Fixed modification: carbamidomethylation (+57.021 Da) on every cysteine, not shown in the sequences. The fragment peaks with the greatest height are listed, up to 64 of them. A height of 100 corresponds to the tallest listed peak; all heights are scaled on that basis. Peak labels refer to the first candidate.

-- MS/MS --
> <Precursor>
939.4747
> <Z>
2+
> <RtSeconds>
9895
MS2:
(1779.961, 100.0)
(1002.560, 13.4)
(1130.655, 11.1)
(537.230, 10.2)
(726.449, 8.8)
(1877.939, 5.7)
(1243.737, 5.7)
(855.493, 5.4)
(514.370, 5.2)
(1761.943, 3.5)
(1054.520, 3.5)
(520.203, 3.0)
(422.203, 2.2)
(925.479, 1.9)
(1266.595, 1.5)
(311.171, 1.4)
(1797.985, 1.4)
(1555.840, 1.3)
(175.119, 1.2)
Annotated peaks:
| m/z | ion |
|---|---|
| 175.12 | y1 |
| 422.20 | b4-H3PO4 |
| 514.37 | y4 |
| 537.23 | b5-H3PO4 |
| 726.45 | y6 |
| 855.49 | y7 |
| 925.48 | b8-H3PO4 |
| 1002.56 | y8 |
| 1054.52 | b9-H3PO4 |
| 1130.66 | y9 |
| 1243.74 | y10 |
| 1266.60 | b11-H3PO4 |
| 1555.84 | y13-H3PO4 |
| 1877.94 | p |
Top candidate: (pyro)-QIS(ph)QDIKFEPDILLR (almost certain, 99%)
Modifications: cyclisation to pyroglutamate on the N-terminus and phosphorylation on S3
Formula: C82H133N20O28P
Precursor mass error: +0.7 ppm
Precursor neutral mass: 1876.935 Da
Residues whose order the peaks leave open: Q1-D5, P10-D11

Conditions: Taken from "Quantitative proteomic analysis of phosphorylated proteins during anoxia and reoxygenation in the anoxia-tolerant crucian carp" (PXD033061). This one is from Carassius carassius. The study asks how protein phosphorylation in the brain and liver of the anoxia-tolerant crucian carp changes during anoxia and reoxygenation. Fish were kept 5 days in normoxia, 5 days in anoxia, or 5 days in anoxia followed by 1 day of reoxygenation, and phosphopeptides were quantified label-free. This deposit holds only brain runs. Conditions of this sample: material: brain; extract: phosphopeptides (TiO2 enrichment). Cleavage enzyme: trypsin. Spectra from Q Exactive.